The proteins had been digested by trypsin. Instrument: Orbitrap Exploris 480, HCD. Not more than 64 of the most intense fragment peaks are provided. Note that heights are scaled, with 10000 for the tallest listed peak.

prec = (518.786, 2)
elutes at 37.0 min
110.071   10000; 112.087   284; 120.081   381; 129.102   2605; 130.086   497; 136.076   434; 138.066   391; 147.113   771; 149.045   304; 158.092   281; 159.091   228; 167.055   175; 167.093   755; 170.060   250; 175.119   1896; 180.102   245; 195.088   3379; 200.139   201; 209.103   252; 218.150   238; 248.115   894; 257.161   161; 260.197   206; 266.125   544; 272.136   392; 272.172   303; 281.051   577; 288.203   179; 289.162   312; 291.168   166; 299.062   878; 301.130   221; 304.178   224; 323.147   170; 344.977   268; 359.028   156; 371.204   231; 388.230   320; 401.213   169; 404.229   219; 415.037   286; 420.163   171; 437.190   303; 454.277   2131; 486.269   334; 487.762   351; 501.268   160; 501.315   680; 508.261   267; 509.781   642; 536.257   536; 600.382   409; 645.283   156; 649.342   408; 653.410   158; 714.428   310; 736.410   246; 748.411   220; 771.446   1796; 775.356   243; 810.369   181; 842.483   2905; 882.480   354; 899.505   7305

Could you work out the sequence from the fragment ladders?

The precursor m/z of 518.786 at charge 2+ translates to a neutral mass of 1035.557 Da.

Take water plus a proton (19.018) as the start and read the y series from the C-terminus:
y1 175.119: +156.101 = R
y2 289.162: +114.043 = N
y3 388.230: +99.068 = V
y4 501.315: +113.085 = L/I
y5 600.382: +99.067 = V
y6 714.428: +114.046 = N
y7 771.446: +57.018 = G
y8 842.483: +71.037 = A
y9 899.505: +57.022 = G
Spacing between the final y ion and MH+: 137.06 = H

b series read N-terminus first; origin at a proton (1.007):
b2 195.088: +194.081 = a gap that may be G + H (this step gives no order)
b3 266.125: +71.037 = A
b4 323.147: +57.022 = G
b5 437.190: +114.043 = N
b6 536.257: +99.067 = V
b7 649.342: +113.085 = L/I
b8 748.411: +99.069 = V
From: last b ion; to: whole peptide (MH+ - H2O); difference: 270.14 = a gap that may be N + R (this step gives no order)

HGAGNVLVNR, calculated mass 1035.557 Da, is the peptide that was matched. Note that the steps do not separate L from I.

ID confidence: 99%
Assigned peaks:
110.071 imm H
112.087 imm R-NH3
158.092 y1-NH3
167.093 a2
175.119 y1
195.088 b2
248.115 b3-H2O
266.125 b3
272.136 y2-NH3
289.162 y2
323.147 b4
371.204 y3-NH3
388.230 y3
420.163 b5-NH3
437.190 b5
501.315 y4
508.261 a6
509.781 precursor-H2O²⁺
536.257 b6
600.382 y5
649.342 b7
714.428 y6
748.411 b8
771.446 y7
842.483 y8
882.480 y9-NH3
899.505 y9